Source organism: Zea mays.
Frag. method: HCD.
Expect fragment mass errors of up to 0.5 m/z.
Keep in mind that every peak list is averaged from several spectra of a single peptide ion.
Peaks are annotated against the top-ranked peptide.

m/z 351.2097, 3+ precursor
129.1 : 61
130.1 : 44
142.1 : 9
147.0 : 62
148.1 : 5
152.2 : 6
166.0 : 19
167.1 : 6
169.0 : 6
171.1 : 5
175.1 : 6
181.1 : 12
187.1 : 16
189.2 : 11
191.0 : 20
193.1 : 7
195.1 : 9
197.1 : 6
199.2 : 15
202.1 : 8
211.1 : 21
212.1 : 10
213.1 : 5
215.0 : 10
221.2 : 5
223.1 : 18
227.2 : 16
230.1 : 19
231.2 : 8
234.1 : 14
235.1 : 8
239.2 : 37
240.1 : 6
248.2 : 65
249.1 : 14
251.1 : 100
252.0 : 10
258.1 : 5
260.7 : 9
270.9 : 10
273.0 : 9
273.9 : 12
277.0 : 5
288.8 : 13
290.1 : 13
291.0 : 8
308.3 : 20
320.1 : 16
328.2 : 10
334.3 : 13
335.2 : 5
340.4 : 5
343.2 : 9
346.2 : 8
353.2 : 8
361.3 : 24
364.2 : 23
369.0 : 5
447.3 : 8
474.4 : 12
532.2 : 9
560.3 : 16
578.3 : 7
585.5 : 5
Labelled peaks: 147.0 = y1 +K; 248.2 = y2 +T; 361.3 = y3 +L; 474.4 = y4 +L; 251.1 = b2 +IH; 578.3 = b5 +TPE; 346.2 = b6(2+) +L; 129.1 = y1-18; 343.2 = y3-18; 334.3 = b3-18; 223.1 = a2
Candidates, best first:
  IHTPELLTK | almost certain
Chemical formula: C48H82N12O14
Matched intensity: 38%
Cleavages seen: 5 of 8